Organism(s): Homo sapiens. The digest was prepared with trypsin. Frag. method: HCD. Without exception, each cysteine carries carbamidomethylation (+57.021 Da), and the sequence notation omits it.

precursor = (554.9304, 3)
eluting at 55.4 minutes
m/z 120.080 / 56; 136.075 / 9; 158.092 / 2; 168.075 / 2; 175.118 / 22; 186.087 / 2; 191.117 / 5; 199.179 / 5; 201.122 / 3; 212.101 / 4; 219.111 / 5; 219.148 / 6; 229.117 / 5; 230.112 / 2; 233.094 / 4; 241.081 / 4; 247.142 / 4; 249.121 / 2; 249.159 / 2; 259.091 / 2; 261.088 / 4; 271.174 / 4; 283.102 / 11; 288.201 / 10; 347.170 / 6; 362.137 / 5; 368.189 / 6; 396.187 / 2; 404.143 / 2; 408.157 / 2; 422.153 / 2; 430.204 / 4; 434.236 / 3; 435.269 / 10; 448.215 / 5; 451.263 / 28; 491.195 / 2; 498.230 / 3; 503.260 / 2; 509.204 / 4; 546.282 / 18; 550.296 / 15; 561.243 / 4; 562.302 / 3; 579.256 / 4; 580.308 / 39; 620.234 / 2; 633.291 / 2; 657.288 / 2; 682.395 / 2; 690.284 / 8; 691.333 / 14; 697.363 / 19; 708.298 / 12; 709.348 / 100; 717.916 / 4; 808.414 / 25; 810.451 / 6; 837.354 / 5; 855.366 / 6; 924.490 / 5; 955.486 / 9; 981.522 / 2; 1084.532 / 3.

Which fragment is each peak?
120.080 immonium F | 136.075 immonium Y | 158.092 y1-NH3 | 175.118 y1 | 191.117 a2 | 201.122 int VE-CO | 212.101 int QT-H2O | 219.111 b2 | 219.148 int FV-CO | 229.117 int VE | 230.112 int QT | 233.094 int TM | 241.081 int EE-H2O | 247.142 int FV | 259.091 int EE | 261.088 int ME | 271.174 y2-NH3 | 288.201 y2 | 347.170 b3 | 362.137 int TME | 404.143 int EEY-H2O | 408.157 int MEF | 422.153 int EEY | 430.204 b4-H2O | 434.236 y3-NH3 | 448.215 b4 | 451.263 y3 | 509.204 int TMEF | 561.243 b5-H2O | 579.256 b5 | 580.308 y4 | 690.284 b6-H2O | 691.333 y5-H2O | 708.298 b6 | 709.348 y5 | 808.414 y6 | 837.354 b7-H2O | 855.366 b7 | 955.486 y7 | 1084.532 y8

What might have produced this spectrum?
FAQTMEFVEEYLR (prob. 0.99)

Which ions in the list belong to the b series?
b2, b3, b4, b5, b6 and b7.